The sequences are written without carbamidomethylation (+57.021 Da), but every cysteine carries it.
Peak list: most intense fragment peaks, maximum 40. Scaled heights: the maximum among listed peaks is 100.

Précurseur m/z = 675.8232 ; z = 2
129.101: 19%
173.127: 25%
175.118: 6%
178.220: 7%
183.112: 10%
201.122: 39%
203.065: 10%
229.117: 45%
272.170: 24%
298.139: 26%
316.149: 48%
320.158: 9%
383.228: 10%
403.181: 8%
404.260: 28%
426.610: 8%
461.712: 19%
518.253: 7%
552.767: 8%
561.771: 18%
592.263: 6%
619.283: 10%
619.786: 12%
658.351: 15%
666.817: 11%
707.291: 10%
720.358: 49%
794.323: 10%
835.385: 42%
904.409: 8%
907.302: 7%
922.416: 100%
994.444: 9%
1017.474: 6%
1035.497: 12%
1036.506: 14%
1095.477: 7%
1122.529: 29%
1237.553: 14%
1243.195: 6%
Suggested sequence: IDSLSDSNDTRK (confidence 0.99)
Mods: none
Calculated mass: 1349.6423 Da
Mass error: -7.7 ppm
Explained intensity: 77%
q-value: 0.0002
Protein's organism: Flavobacterium johnsoniae
Order taken from the database: S7-D9, T10-K12
Annotated peaks:
- y1-H2O, 129.101
- a2, 201.122
- internal DS, 203.065
- b2, 229.117
- b3-H2O, 298.139
- b3, 316.149
- internal DSLS, 403.181
- y3, 404.260
- y8++, 461.712
- y9++, 518.253
- y10-H2O++, 552.767
- y10++, 561.771
- y11++, 619.283
- y11++ isotope, 619.786
- prec-H2O++, 666.817
- y6, 720.358
- y7, 835.385
- y8-H2O, 904.409
- y8, 922.416
- y9, 1035.497
- y9 isotope, 1036.506
- y10, 1122.529
- y11, 1237.553

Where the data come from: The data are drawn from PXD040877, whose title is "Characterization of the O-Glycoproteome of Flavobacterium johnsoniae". organism=Flavobacterium johnsoniae UW101. Sample details: strain: UW101; material: soluble fraction; extract: SDS-PAGE gel bands, trypsin digest. The digest was prepared with trypsin. Note that the instrument was Orbitrap Fusion Lumos.